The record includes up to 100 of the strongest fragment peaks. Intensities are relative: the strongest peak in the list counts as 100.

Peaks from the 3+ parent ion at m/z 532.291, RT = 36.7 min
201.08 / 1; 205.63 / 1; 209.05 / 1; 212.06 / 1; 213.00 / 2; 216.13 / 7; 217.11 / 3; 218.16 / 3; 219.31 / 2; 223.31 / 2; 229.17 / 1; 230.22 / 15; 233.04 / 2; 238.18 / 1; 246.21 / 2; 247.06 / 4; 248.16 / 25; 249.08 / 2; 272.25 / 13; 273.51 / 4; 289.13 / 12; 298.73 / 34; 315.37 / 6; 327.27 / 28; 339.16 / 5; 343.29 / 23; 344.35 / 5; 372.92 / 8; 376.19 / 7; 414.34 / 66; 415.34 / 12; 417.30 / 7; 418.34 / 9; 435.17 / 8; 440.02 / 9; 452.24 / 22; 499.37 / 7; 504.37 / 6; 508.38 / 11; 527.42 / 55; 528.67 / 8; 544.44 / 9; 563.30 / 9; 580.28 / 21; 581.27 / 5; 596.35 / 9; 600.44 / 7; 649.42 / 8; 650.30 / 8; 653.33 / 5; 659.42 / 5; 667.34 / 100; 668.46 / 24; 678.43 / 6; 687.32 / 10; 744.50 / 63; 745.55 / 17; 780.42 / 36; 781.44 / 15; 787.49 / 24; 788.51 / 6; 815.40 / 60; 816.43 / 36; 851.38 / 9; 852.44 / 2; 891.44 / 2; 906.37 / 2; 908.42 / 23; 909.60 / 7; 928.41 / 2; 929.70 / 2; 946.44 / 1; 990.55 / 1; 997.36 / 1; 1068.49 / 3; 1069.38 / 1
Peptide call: (tmt)-IAIC(cam)GAISQYNR - 99%
PTMs: a TMT 6/10/11-plex tag on the N-terminus and carbamidomethylation on C4
Formula: C66[13C]4H116N19[15N]O20S
Bond coverage: 10 of 11
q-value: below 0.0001
Taxon: Mus musculus
Neutral mass: 1593.851 Da
Order not fixed by the main ion series: N11-R12
Fragment annotation:
289.13 y_2+
315.37 a_1+
343.29 b_1+
372.92 b_5++
414.34 b_2+
415.34 b_2+ M+1
417.30 y_7-H2O++
435.17 y_3-NH3+
452.24 y_3+
508.38 b_8++
527.42 b_3+
563.30 y_4-NH3+ or b_9-H2O++
580.28 y_4+
581.27 y_4+ M+1
659.42 a_4+
667.34 y_5+
668.46 y_5+ M+1
687.32 b_4+
744.50 b_5+
745.55 b_5+ M+1
780.42 y_6+
781.44 y_6+ M+1
815.40 b_6+
816.43 b_6+ M+1
851.38 y_7+
852.44 y_7+ M+1
908.42 y_8+
909.60 y_8+ M+1
1068.49 y_9+
1069.38 y_9+ M+1

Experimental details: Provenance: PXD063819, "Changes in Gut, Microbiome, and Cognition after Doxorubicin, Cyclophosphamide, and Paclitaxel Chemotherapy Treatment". Organism: Mus musculus. Enzyme: trypsin. Analysis was carried out on Orbitrap Eclipse. Fragments were measured at unit resolution, so match them within 0.5 m/z.